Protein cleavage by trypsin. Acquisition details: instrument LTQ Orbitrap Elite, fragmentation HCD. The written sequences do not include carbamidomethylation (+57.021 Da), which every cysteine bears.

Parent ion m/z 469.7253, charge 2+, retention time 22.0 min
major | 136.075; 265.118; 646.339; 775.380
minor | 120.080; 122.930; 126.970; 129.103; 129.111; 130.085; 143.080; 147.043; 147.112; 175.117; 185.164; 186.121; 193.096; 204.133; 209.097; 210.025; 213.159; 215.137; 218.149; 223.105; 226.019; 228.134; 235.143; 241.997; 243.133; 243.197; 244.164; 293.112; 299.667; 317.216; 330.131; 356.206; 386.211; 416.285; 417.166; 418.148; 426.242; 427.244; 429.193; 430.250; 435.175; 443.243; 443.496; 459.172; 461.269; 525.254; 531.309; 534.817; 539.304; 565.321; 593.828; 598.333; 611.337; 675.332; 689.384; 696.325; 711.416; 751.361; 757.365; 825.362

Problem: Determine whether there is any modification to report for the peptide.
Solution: No modification to report.

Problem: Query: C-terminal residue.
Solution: K, lysine.

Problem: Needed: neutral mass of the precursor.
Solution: 937.436 Da [(m/z − 1.00728) × 2].

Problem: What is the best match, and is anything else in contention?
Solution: YEDDVVAK
Confidence: 0.99

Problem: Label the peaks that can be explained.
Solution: 129.103 y1-H2O, 130.085 y1-NH3, 136.075 immonium Y, 147.112 y1, 218.149 y2, 265.118 a2, 293.112 b2, 317.216 y3, 330.131 internal DDV, 416.285 y4, 429.193 internal DDVV, 459.172 internal EDDV, 531.309 y5, 646.339 y6, 757.365 y7-H2O, 775.380 y7

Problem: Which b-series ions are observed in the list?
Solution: b2.

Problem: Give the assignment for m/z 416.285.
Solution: Assignment for m/z 416.285: y4, i.e. the last 4 residues (VVAK), charge 1+.